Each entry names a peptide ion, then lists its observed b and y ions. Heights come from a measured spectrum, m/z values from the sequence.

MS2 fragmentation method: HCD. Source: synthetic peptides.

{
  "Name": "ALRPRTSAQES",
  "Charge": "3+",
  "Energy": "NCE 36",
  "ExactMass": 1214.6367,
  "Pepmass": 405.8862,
  "peak_list": [
  {"mz": 106.050, "intensity": 100, "ann": "y_1"},
  {"mz": 185.128, "intensity": 19, "ann": "b_2"},
  {"mz": 297.695, "intensity": 10, "ann": "b_5^2"},
  {"mz": 341.230, "intensity": 22, "ann": "b_3"},
  {"mz": 348.219, "intensity": 7, "ann": "b_6^2"},
  {"mz": 391.735, "intensity": 56, "ann": "b_7^2"},
  {"mz": 427.254, "intensity": 86, "ann": "b_8^2"},
  {"mz": 491.283, "intensity": 84, "ann": "b_9^2"},
  {"mz": 555.804, "intensity": 14, "ann": "b_10^2"},
  {"mz": 782.463, "intensity": 10, "ann": "b_7"},
  {"mz": 853.500, "intensity": 11, "ann": "b_8"}
]
}

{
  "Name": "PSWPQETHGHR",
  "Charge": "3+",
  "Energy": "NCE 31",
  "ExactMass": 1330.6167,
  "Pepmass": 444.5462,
  "peak_list": [
  {"mz": 175.119, "intensity": 13, "ann": "y_1"},
  {"mz": 185.092, "intensity": 15, "ann": "b_2"},
  {"mz": 253.633, "intensity": 5, "ann": "y_4^2"},
  {"mz": 304.157, "intensity": 5, "ann": "y_5^2"},
  {"mz": 312.178, "intensity": 4, "ann": "y_2"},
  {"mz": 369.199, "intensity": 15, "ann": "y_3"},
  {"mz": 371.171, "intensity": 2, "ann": "b_3"},
  {"mz": 432.707, "intensity": 6, "ann": "y_7^2"},
  {"mz": 481.234, "intensity": 100, "ann": "y_8^2"},
  {"mz": 506.258, "intensity": 13, "ann": "y_4"},
  {"mz": 574.273, "intensity": 12, "ann": "y_9^2"},
  {"mz": 607.306, "intensity": 11, "ann": "y_5"},
  {"mz": 617.789, "intensity": 6, "ann": "y_10^2"},
  {"mz": 736.349, "intensity": 18, "ann": "y_6"},
  {"mz": 864.407, "intensity": 11, "ann": "y_7"},
  {"mz": 961.460, "intensity": 27, "ann": "y_8"}
]
}

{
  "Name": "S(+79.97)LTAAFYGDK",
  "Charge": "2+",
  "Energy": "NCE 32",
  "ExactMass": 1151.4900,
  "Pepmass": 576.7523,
  "peak_list": [
  {"mz": 147.113, "intensity": 40, "ann": "y_1"},
  {"mz": 262.140, "intensity": 17, "ann": "y_2"},
  {"mz": 281.090, "intensity": 10, "ann": "b_2"},
  {"mz": 319.161, "intensity": 38, "ann": "y_3"},
  {"mz": 382.137, "intensity": 6, "ann": "b_3"},
  {"mz": 482.225, "intensity": 46, "ann": "y_4"},
  {"mz": 629.293, "intensity": 45, "ann": "y_5"},
  {"mz": 700.330, "intensity": 100, "ann": "y_6"},
  {"mz": 771.367, "intensity": 51, "ann": "y_7"},
  {"mz": 872.415, "intensity": 41, "ann": "y_8"}
]
}

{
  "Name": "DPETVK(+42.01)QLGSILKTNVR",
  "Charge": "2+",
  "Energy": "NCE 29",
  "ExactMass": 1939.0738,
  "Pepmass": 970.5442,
  "peak_list": [
  {"mz": 175.119, "intensity": 5, "ann": "y_1"},
  {"mz": 388.230, "intensity": 5, "ann": "y_3"},
  {"mz": 443.177, "intensity": 16, "ann": "b_4"},
  {"mz": 489.278, "intensity": 8, "ann": "y_4"},
  {"mz": 617.373, "intensity": 7, "ann": "y_5"},
  {"mz": 699.925, "intensity": 17, "ann": "y_12^2"},
  {"mz": 712.351, "intensity": 17, "ann": "b_6"},
  {"mz": 730.457, "intensity": 7, "ann": "y_6"},
  {"mz": 749.459, "intensity": 6, "ann": "y_13^2"},
  {"mz": 799.983, "intensity": 26, "ann": "y_14^2"},
  {"mz": 840.410, "intensity": 7, "ann": "b_7"},
  {"mz": 913.031, "intensity": 100, "ann": "y_16^2"},
  {"mz": 930.573, "intensity": 6, "ann": "y_8"},
  {"mz": 953.494, "intensity": 9, "ann": "b_8"},
  {"mz": 987.595, "intensity": 63, "ann": "y_9"},
  {"mz": 1100.679, "intensity": 32, "ann": "y_10"},
  {"mz": 1228.737, "intensity": 42, "ann": "y_11"},
  {"mz": 1398.843, "intensity": 34, "ann": "y_12"}
]
}

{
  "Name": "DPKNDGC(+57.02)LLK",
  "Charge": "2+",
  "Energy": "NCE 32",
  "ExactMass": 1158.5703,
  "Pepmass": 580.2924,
  "peak_list": [
  {"mz": 147.113, "intensity": 9, "ann": "y_1"},
  {"mz": 213.087, "intensity": 2, "ann": "b_2"},
  {"mz": 260.197, "intensity": 5, "ann": "y_2"},
  {"mz": 373.281, "intensity": 2, "ann": "y_3"},
  {"mz": 455.225, "intensity": 3, "ann": "b_4"},
  {"mz": 474.253, "intensity": 16, "ann": "y_8^2"},
  {"mz": 522.779, "intensity": 100, "ann": "y_9^2"},
  {"mz": 590.333, "intensity": 7, "ann": "y_5"},
  {"mz": 705.360, "intensity": 5, "ann": "y_6"},
  {"mz": 787.304, "intensity": 2, "ann": "b_7"},
  {"mz": 819.403, "intensity": 26, "ann": "y_7"},
  {"mz": 900.388, "intensity": 1, "ann": "b_8"},
  {"mz": 947.498, "intensity": 6, "ann": "y_8"}
]
}

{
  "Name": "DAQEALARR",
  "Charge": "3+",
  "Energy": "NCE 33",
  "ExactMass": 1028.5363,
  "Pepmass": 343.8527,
  "peak_list": [
  {"mz": 175.119, "intensity": 100, "ann": "y_1"},
  {"mz": 187.071, "intensity": 11, "ann": "b_2"},
  {"mz": 201.632, "intensity": 3, "ann": "y_3^2"},
  {"mz": 258.174, "intensity": 10, "ann": "y_4^2"},
  {"mz": 293.693, "intensity": 37, "ann": "y_5^2"},
  {"mz": 358.214, "intensity": 32, "ann": "y_6^2"},
  {"mz": 402.257, "intensity": 6, "ann": "y_3"},
  {"mz": 422.243, "intensity": 24, "ann": "y_7^2"},
  {"mz": 457.762, "intensity": 4, "ann": "y_8^2"},
  {"mz": 515.341, "intensity": 5, "ann": "y_4"},
  {"mz": 586.378, "intensity": 6, "ann": "y_5"}
]
}

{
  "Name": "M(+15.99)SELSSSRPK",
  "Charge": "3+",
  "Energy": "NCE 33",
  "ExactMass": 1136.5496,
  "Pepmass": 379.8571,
  "peak_list": [
  {"mz": 147.113, "intensity": 16, "ann": "y_1"},
  {"mz": 235.075, "intensity": 12, "ann": "b_2"},
  {"mz": 244.166, "intensity": 18, "ann": "y_2"},
  {"mz": 287.669, "intensity": 12, "ann": "y_5^2"},
  {"mz": 331.185, "intensity": 35, "ann": "y_6^2"},
  {"mz": 364.117, "intensity": 9, "ann": "b_3"},
  {"mz": 387.727, "intensity": 8, "ann": "y_7^2"},
  {"mz": 400.267, "intensity": 5, "ann": "y_3"},
  {"mz": 487.299, "intensity": 46, "ann": "y_4"},
  {"mz": 574.331, "intensity": 73, "ann": "y_5"},
  {"mz": 661.363, "intensity": 100, "ann": "y_6"},
  {"mz": 774.447, "intensity": 18, "ann": "y_7"}
]
}

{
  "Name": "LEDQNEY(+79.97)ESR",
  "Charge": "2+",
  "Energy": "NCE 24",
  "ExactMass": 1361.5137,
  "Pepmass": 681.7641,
  "peak_list": [
  {"mz": 175.119, "intensity": 6, "ann": "y_1"},
  {"mz": 243.134, "intensity": 71, "ann": "b_2"},
  {"mz": 262.151, "intensity": 18, "ann": "y_2"},
  {"mz": 358.161, "intensity": 23, "ann": "b_3"},
  {"mz": 391.194, "intensity": 15, "ann": "y_3"},
  {"mz": 486.219, "intensity": 17, "ann": "b_4"},
  {"mz": 503.187, "intensity": 12, "ann": "y_7^2"},
  {"mz": 560.701, "intensity": 81, "ann": "y_8^2"},
  {"mz": 600.262, "intensity": 10, "ann": "b_5"},
  {"mz": 625.222, "intensity": 26, "ann": "y_9^2"},
  {"mz": 634.223, "intensity": 45, "ann": "y_4"},
  {"mz": 729.305, "intensity": 8, "ann": "b_6"},
  {"mz": 763.266, "intensity": 30, "ann": "y_5"},
  {"mz": 877.309, "intensity": 61, "ann": "y_6"},
  {"mz": 972.335, "intensity": 4, "ann": "b_7"},
  {"mz": 1005.367, "intensity": 7, "ann": "y_7"},
  {"mz": 1101.377, "intensity": 6, "ann": "b_8"},
  {"mz": 1120.394, "intensity": 100, "ann": "y_8"},
  {"mz": 1188.409, "intensity": 2, "ann": "b_9"},
  {"mz": 1249.437, "intensity": 6, "ann": "y_9"}
]
}